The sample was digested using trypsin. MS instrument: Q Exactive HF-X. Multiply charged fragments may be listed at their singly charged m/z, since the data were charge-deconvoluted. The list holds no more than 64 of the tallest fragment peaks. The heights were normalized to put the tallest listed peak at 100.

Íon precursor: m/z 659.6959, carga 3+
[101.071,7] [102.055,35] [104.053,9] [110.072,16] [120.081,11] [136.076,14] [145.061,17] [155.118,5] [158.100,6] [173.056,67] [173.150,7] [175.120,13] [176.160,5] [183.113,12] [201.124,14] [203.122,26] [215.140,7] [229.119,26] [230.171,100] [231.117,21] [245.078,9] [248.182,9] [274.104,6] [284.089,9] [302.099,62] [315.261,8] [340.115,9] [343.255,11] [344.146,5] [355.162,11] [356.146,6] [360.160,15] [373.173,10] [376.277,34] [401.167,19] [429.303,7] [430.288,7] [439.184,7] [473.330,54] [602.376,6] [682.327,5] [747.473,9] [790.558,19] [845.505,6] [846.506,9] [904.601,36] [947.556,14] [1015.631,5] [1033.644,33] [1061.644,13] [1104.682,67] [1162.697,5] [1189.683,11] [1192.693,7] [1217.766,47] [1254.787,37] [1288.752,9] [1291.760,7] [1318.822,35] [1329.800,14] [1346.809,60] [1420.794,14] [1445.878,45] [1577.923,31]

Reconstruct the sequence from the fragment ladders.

Precursor record: m/z 659.6959 | charge 3+ | neutral mass 1976.066 Da.

The y ladder begins at 19.018 (water plus a proton) and is read from the C-terminus:
y1 376.277: +357.259 = K(+229.16)
y3 790.558: +414.281 = a gap that may be G + K(+229.16) (this step gives no order)
y4 904.601: +114.043 = N
y5 1033.644: +129.043 = E
y6 1104.682: +71.038 = A
y7 1217.766: +113.084 = L/I
y8 1346.809: +129.043 = E
y9 1445.878: +99.069 = V
Gap between the last y ion and the whole peptide (MH+): 531.20 = an unresolved gap

Start at 1.007 (a proton) and follow the b series from the N-terminus:
b2 173.056: +172.049 = a gap that may be D + G (this step gives no order)
b3 302.099: +129.043 = E
b4 401.167: +99.068 = V

b 401.167 plus y 1445.878 differs from the neutral mass plus two protons by 131.04 = M

Reading, N- to C-terminus: [172.049 Da]EVMVELAEN[414.281 Da]K[+229.1629] (unresolved stretches are given as masses). L = Leu or Ile.

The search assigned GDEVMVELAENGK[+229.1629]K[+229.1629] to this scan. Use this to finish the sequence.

- GD: calculated 172.048, observed 172.049
- GK[+229.1629]: calculated 414.279, observed 414.281
The peptide's calculated mass is 1976.065 Da.

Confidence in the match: firm
Annotation:
m/z 376.28: y1
m/z 790.56: y3
m/z 904.60: y4
m/z 1033.64: y5
m/z 1104.68: y6
m/z 1217.77: y7
m/z 1346.81: y8
m/z 1445.88: y9
m/z 173.06: b2
m/z 302.10: b3
m/z 401.17: b4
m/z 1015.63: y5-H2O
m/z 284.09: b3-H2O
m/z 145.06: a2
m/z 274.10: a3
m/z 373.17: a4
m/z 201.12: internal EV-CO
m/z 203.12: internal VM-CO
m/z 229.12: internal EV
m/z 231.12: internal VM
m/z 245.08: internal DE
m/z 344.15: internal DEV
m/z 360.16: internal EVM
m/z 102.06: Imm-E
m/z 104.05: Imm-M
m/z 230.17: cleaved tag